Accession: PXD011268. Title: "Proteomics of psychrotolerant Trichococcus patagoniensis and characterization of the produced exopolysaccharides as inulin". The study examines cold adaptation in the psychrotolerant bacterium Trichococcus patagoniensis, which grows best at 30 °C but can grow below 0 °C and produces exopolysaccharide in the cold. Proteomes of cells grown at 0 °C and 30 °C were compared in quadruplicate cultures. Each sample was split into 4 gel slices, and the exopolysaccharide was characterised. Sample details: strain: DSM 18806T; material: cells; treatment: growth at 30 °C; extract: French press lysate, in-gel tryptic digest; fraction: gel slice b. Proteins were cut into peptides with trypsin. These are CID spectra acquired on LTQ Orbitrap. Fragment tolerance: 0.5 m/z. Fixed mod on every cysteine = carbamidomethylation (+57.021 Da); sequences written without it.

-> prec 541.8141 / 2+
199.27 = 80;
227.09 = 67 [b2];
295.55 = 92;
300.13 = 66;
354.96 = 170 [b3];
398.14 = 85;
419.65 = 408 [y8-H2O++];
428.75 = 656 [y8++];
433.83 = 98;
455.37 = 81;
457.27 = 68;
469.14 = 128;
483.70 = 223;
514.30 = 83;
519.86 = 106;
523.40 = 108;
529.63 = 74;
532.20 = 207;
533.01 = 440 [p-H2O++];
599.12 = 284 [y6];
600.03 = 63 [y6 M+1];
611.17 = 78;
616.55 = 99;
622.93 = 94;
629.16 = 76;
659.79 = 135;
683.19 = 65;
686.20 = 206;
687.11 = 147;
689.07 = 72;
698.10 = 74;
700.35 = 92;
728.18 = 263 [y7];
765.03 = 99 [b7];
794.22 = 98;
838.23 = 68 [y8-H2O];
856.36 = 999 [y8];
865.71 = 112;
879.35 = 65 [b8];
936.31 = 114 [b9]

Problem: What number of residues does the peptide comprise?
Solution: A total of 10 residues.

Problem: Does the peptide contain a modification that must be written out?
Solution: Negative.

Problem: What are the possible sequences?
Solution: IIQEPLANGK - almost certain, 99%

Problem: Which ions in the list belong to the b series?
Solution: b2, b3, b7, b8 and b9.

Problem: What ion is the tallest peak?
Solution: m/z 856.36 is assigned as y8, that is, the last 8 residues (QEPLANGK), charge 1+.